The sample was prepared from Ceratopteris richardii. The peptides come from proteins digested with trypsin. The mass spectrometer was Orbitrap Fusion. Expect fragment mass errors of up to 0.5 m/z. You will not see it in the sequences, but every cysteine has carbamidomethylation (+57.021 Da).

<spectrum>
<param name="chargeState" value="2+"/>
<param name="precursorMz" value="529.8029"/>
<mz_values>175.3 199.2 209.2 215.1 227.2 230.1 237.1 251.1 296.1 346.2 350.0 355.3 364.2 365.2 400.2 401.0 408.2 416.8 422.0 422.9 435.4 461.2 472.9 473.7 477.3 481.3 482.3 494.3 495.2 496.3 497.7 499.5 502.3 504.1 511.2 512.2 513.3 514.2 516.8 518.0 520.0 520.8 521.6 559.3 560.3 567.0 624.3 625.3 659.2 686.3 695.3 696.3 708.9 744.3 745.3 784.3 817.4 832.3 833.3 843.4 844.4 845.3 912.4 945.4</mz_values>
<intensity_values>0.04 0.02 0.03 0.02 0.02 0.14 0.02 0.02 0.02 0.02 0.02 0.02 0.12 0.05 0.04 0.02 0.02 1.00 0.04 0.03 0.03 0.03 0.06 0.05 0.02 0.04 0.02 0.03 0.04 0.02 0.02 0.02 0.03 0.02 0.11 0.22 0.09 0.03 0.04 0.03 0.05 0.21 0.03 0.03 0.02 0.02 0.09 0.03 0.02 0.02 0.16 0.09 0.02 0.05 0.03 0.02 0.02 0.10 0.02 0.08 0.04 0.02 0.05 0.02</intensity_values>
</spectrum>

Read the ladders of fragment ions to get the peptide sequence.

The precursor, m/z 529.8029 with charge state 2+, has neutral mass 1057.591 Da.

y fragments, read from the C-terminus, starting with one water and one proton (19.018):
y? 461.2: +442.2 = a gap of unknown composition
y? 624.3: +163.1 = Y
y? 695.3: +71.0 = A
y? 832.3: +137.0 = H
From the last y ion to the whole peptide (MH+): 226.3 = possibly E + P, or L/I + L/I (order not shown)

The b ladder begins at 1.007 (a proton) and is read from the N-terminus:
b2 227.2: +226.2 = possibly E + P, or L/I + L/I (order not shown)
b3 364.2: +137.0 = H
b4 435.4: +71.2 = A
b? 912.4: +477.0 = a gap of unknown composition
Step from the last b ion to MH+ less water: 128.2 = K/Q

Given the precursor mass, the b ion at 912.4 and the y ion at 461.2 break bonds that are 314.0 apart: possibly K/Q + W (order not shown)

So far the sequence reads <gap 226.2>HAY<gap 314.0>(K/Q), with masses in place of the unread parts.

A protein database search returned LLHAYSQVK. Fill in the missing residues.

226.2 Da is LL, whose residues add up to 226.168.
314.0 Da is SQV, whose residues add up to 314.159.
Whole peptide: calculated 1057.592 Da, measured 1057.591.

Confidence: 99%
Ion assignments: a2 at 199.2 | b2-H2O at 209.2 | b2 at 227.2 | b3-H2O at 346.2 | b3 at 364.2 | y7^2 at 416.8 | b4 at 435.4 | y4 at 461.2 | precursor-H2O^2 at 520.8 | y5 at 624.3 | y5 isotope at 625.3 | y6 at 695.3 | y6 isotope at 696.3 | y7 at 832.3 | y7 isotope at 833.3 | b8 at 912.4